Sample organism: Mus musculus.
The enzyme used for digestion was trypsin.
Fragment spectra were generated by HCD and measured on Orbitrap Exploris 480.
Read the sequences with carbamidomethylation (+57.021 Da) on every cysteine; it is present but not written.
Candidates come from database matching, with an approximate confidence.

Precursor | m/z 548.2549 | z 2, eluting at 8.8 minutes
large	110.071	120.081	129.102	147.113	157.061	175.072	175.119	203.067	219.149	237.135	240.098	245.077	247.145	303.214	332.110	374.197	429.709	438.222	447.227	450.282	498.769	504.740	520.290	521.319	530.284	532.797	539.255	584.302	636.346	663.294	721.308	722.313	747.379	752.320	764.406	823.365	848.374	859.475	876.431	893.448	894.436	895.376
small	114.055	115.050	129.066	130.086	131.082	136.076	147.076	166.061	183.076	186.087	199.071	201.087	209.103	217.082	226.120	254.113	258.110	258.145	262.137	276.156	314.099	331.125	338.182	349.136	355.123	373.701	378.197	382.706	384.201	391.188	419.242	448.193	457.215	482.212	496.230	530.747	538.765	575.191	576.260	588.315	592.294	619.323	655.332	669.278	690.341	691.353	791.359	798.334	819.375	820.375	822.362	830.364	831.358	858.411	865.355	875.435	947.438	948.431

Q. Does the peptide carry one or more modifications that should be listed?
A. No modification to report.

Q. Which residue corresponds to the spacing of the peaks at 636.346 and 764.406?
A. Gap 128.060: glutamine (Q), residue mass 128.059.

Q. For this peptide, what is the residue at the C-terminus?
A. Residue: arginine (R).

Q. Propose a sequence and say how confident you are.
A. {"SDEQDAFKR": "good"}

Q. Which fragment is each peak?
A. immonium F = 120.081; a2 = 175.072; y1 = 175.119; b2 = 203.067; internal DE-CO = 217.082; internal EQ-H2O = 240.098; internal DE = 245.077; internal EQ = 258.110; y2 = 303.214; b3-H2O = 314.099; b3 = 332.110; y6-H2O^2 = 373.701; y6^2 = 382.706; y7-H2O^2 = 438.222; y7^2 = 447.227; y3 = 450.282; y8-NH3^2 = 496.230; y8^2 = 504.740; y4 = 521.319; parent-H2O^2 = 539.255; b5 = 575.191; y5-NH3 = 619.323; y5 = 636.346; y6-NH3 = 747.379; y6 = 764.406; y7-H2O = 875.435; y7 = 893.448

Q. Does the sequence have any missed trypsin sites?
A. After K8; 1 in total.

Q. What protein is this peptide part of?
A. procollagen-proline 4-dioxygenase (P4ha2, Q5SX75), residues 438 to 446.

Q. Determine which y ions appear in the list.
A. y1, y2, y3, y4, y5, y6, y7 and y8.